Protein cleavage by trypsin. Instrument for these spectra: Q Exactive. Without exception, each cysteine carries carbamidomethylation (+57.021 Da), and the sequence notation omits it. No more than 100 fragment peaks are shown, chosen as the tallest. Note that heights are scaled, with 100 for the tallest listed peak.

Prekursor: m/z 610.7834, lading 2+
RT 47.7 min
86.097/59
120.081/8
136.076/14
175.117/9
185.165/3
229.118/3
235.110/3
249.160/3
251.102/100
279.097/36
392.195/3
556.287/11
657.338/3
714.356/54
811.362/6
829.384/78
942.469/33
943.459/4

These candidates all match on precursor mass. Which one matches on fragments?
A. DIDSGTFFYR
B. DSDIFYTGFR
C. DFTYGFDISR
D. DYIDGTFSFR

D; DYIDGTFSFR.

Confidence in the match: high
What each peak is:
175.117	y1
556.287	y4
657.338	y5
714.356	y6
829.384	y7
942.469	y8
279.097	b2
392.195	y3-NH3
251.102	a2
229.118	int(ID)
235.110	int(FS)
86.097	L/I immonium
120.081	F immonium
136.076	Y immonium